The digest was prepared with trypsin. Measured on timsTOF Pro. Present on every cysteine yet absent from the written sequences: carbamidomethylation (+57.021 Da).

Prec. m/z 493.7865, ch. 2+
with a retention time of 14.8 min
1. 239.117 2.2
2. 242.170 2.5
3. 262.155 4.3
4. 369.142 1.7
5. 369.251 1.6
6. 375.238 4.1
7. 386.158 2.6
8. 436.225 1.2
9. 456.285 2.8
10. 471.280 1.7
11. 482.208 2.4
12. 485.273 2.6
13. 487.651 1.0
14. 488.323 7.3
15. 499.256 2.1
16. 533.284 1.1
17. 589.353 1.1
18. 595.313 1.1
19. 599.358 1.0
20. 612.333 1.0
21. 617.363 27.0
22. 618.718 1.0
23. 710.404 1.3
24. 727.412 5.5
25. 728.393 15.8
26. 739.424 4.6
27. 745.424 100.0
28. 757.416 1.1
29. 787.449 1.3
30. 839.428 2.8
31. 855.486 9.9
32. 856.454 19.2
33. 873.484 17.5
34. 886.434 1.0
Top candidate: LQQELLSR
Conf.: 0.99
Modified residues: none
Mass error: +2.8 ppm
Share of listed intensity explained: 86%
Observed mass: 985.558 Da
Order not shown by the fragments: S7-R8
Ion assignments: 262.155 -> y2; 375.238 -> y3; 485.273 -> precursor-NH3++; 488.323 -> y4; 499.256 -> b4; 595.313 -> b5-NH3; 599.358 -> y5-H2O; 612.333 -> b5; 617.363 -> y5; 727.412 -> y6-H2O; 728.393 -> y6-NH3; 745.424 -> y6; 855.486 -> y7-H2O; 856.454 -> y7-NH3; 873.484 -> y7